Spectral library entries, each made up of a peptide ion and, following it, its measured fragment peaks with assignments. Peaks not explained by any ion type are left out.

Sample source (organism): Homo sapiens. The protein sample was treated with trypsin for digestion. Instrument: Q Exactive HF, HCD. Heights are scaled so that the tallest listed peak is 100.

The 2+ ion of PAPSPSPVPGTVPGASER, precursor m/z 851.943
141.102 11 a2
169.097 29 b2
175.120 10 y1
353.179 17 b4
369.177 18 internal PSPS
381.215 16 internal PSPV
485.753 16 y10 2+
565.299 13 internal PSPSPV
583.811 9 y12 2+
616.305 26 y6
675.856 40 y14 2+
733.387 9 b8
767.897 64 y16 2+
803.424 37 y17 2+
803.926 47 y17 2+ isotope
970.496 100 y10
1166.617 42 y12
1253.647 9 y13
1350.702 36 y14
1534.791 9 y16
Chance of being right: 0.99

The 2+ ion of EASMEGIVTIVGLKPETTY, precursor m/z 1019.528
136.076 22 imm(Y)
171.113 17 internal GI
201.087 11 b2
203.102 11 internal TT
219.080 17 internal SM
227.103 22 internal PE
242.185 19 internal LK
261.092 17 internal ME
270.109 28 b3-H2O
283.131 16 y2
288.119 32 b3
318.112 18 internal MEG
328.151 23 internal PET
398.274 12 internal VGLK
401.147 29 b4-H2O
405.143 15 internal SMEG
548.203 20 b5
587.209 40 b6-H2O
592.258 12 y5-H2O
605.229 27 b6
610.276 100 y5
690.314 14 a7
700.300 30 b7-H2O
718.313 32 b7
738.368 78 y6
817.383 16 b8
900.417 26 b9-H2O
908.473 75 y8
918.418 12 b9
1007.542 82 y9
1120.615 24 y10
1121.624 27 y10 isotope
1221.671 81 y11
1320.746 76 y12
1490.845 36 y14
Chance of being right: 0.99